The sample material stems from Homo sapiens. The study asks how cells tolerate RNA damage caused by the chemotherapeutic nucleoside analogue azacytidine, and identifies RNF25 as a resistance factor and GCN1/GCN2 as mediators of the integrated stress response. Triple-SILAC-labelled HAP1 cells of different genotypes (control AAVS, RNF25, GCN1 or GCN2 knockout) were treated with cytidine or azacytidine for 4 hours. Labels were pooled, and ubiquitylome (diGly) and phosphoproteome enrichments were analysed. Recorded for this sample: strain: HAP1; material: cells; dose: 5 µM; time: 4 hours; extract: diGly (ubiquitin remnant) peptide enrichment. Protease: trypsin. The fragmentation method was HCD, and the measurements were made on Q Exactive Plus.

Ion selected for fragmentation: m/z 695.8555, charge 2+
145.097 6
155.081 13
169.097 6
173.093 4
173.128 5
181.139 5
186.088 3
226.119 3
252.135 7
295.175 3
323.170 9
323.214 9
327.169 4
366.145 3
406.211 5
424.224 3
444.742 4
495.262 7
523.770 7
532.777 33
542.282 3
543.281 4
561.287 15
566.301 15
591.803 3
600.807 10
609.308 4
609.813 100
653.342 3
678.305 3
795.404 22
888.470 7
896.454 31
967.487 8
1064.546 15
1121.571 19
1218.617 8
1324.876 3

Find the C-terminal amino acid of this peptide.
Arginine, i.e. R.

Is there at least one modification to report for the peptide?
Yes, the peptide carries a heavy SILAC label on R15.

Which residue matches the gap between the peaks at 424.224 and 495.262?
With a residue mass of 71.037, alanine (A) matches the gap of 71.038.

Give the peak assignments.
  181.14 y1
  323.21 y3
  566.30 y6
  795.40 y8
  967.49 y10
  1064.55 y11
  532.78 y11++
  1121.57 y12
  561.29 y12++
  1218.62 y13
  609.81 y13++
  173.09 b2
  327.17 b4
  424.22 b5
  495.26 b6
  896.45 b10
  523.77 y11-H2O++
  600.81 y13-H2O++
  155.08 b2-H2O
  252.14 b3-H2O
  406.21 b5-H2O
  145.10 a2
  169.10 AP internal
  226.12 APG internal
  323.17 APGP internal

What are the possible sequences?
TAPGPATTQAGDAAR(+6), probability 0.99